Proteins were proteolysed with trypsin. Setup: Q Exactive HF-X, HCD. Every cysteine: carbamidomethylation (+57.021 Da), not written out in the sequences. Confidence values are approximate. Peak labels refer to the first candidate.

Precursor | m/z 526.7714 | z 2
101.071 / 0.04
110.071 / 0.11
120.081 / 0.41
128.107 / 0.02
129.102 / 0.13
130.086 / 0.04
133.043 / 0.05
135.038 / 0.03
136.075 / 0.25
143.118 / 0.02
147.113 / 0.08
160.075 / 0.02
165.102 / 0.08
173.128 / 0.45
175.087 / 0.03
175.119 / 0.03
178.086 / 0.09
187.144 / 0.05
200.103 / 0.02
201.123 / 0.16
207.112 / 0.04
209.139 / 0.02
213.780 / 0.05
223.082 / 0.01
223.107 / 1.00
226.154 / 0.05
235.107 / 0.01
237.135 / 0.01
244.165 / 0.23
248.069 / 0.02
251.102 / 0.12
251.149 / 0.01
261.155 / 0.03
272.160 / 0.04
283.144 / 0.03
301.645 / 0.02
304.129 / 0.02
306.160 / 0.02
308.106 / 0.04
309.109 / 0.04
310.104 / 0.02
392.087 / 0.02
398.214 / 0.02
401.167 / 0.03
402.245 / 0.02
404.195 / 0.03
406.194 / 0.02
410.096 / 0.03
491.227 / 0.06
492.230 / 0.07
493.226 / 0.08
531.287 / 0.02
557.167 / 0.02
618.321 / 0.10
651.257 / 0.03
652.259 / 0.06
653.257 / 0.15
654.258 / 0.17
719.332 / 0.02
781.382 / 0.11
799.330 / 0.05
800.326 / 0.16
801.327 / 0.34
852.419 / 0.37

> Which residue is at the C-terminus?
Arginine, written R.

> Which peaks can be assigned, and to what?
175.12  y1
402.25  y3
531.29  y4
618.32  y5
781.38  y6
852.42  y7
201.12  b2
272.16  b3
173.13  a2
244.17  a3
136.08  immonium Y

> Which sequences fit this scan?
TVAYSENIR 0.99

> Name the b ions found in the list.
b2 and b3.

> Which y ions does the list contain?
y1, y3, y4, y5, y6 and y7.

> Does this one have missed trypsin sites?
None present.